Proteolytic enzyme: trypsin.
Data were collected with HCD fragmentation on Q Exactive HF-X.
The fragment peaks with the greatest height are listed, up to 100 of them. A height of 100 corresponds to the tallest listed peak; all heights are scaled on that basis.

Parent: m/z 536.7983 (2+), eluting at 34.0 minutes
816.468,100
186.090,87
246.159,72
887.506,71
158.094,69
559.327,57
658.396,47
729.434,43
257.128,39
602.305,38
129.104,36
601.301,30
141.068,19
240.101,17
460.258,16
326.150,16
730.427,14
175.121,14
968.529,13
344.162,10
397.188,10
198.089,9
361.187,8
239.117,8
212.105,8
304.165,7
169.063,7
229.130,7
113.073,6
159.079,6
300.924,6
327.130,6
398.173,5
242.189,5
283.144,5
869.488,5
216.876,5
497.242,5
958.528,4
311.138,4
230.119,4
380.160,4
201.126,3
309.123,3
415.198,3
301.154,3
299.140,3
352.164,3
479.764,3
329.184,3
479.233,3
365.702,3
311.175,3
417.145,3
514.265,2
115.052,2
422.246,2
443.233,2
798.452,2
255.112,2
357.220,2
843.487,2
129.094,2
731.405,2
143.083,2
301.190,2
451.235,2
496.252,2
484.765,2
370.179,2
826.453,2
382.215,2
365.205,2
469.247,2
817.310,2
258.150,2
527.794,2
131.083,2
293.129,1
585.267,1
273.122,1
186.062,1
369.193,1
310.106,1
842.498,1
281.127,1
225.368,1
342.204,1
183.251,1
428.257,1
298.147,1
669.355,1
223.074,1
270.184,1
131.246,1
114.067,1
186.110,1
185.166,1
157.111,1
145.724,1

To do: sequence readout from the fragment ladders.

The precursor's neutral mass is 1071.582 Da, given m/z 536.7983 and charge 2+.

y ions: C-terminus first, starting mass water plus a proton (19.018):
y1 175.121: +156.103 = R
y2 246.159: +71.038 = A
y3 361.187: +115.028 = D
y4 460.258: +99.071 = V
y5 559.327: +99.069 = V
y6 658.396: +99.069 = V
y7 729.434: +71.038 = A
y8 816.468: +87.034 = S
y9 887.506: +71.038 = A
Taking the last y ion from MH+ leaves 185.08 = a gap consistent with A + N, or G + Q

From a start of one proton (1.007), the b ions read from the N-terminal end:
b2 186.090: +185.083 = a gap consistent with A + N, or G + Q
b3 257.128: +71.038 = A
b4 344.162: +87.034 = S
b5 415.198: +71.036 = A
b6 514.265: +99.067 = V

Together the steps give <gap 185.083>ASAVVVDAR, with each open stretch written as its mass.

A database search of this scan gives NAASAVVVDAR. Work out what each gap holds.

185.083 Da is NA, whose residues add up to 185.080.
Whole peptide: calculated 1071.567 Da, measured 1071.582.

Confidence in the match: 99%
Peak identities: y(1) (175.121), y(2) (246.159), y(3) (361.187), y(4) (460.258), y(5) (559.327), y(6) (658.396), y(7) (729.434), y(8) (816.468), y(9) (887.506), b(2) (186.090), b(3) (257.128), b(4) (344.162), b(5) (415.198), b(6) (514.265), y(1)-H2O (157.111), y(4)-NH3 (443.233), y(8)-H2O (798.452), y(9)-H2O (869.488), b(2)-NH3 (169.063), b(3)-H2O (239.117), b(3)-NH3 (240.101), b(4)-H2O (326.150), b(4)-NH3 (327.130), b(5)-H2O (397.188), b(5)-NH3 (398.173), b(6)-NH3 (497.242), a(2) (158.094), a(3) (229.130), p-H2O^2 (527.794), AS-CO internal (131.083), AS-H2O internal (141.068), AA internal (143.083), AS internal (159.079), AAS-H2O internal (212.105), AAS internal (230.119), SAV internal (258.150), AVV internal (270.184), AASA internal (301.154), ASAV internal (329.184), SAVV internal (357.220)